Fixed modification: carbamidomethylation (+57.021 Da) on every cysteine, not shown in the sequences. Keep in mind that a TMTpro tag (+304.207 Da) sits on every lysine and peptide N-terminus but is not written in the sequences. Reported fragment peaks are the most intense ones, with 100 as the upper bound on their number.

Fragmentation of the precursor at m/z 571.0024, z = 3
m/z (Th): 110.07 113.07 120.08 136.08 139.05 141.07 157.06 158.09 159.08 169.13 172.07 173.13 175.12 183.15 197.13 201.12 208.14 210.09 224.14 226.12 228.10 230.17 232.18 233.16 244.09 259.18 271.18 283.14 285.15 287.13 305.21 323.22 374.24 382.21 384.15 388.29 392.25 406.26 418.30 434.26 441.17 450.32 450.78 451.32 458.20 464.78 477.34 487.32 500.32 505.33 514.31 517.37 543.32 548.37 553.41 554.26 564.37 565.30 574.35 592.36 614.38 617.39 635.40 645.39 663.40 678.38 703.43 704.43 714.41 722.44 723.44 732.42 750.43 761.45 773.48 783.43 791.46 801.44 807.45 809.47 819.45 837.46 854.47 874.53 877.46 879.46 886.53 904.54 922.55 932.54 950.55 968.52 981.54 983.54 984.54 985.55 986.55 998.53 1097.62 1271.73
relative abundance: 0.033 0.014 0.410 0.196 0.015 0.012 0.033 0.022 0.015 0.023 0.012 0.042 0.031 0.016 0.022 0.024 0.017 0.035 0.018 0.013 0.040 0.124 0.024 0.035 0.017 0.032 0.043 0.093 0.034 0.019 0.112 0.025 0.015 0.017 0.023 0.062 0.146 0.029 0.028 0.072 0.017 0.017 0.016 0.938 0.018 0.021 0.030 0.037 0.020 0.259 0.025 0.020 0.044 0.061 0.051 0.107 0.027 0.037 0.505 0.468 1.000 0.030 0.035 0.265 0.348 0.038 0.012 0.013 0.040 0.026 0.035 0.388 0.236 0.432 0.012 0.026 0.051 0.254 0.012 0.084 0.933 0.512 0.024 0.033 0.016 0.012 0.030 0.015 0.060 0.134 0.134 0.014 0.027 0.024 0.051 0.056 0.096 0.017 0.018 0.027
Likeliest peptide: SLSASSLFYK 99%
Modified residues: only the fixed ones | Intensity explained: 76% | Bonds covered: 9 of 9 | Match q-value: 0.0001 | Protein match: Mannosyl-oligosaccharide glucosidase (Mogs, Q80UM7) | Taxon: Mus musculus | Order not fixed by the main ion series: none
Annotation:
120.08  imm F
136.08  imm Y
141.07  SA-H2O internal
159.08  SA internal
173.13  LS-CO internal
201.12  LS internal
305.21  cleaved tag
392.25  b1
451.32  y1
477.34  a2
487.32  b2-H2O
505.33  b2
564.37  a3
574.35  b3-H2O
592.36  b3
614.38  y2
635.40  a4
645.39  b4-H2O
663.40  b4
722.44  a5
732.42  b5-H2O
750.43  b5
761.45  y3
809.47  a6
819.45  b6-H2O
837.46  b6
874.53  y4
922.55  a7
932.54  b7-H2O
950.55  b7
1097.62  b8

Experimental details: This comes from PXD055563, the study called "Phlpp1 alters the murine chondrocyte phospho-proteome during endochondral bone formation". Species: Mus musculus. Cell lysis in SDS/TEAB, S-trap trypsin digestion, TMTpro labelling, basic pH fractionation into 12 concatenated fractions; part analysed as total proteome, rest Fe-NTA phosphopeptide enriched; nanoLC C18 120 min gradient, Orbitrap Eclipse DDA. Sample details: material: chondrocytes; extract: total protein (unenriched); fraction: 08. Digestion: trypsin.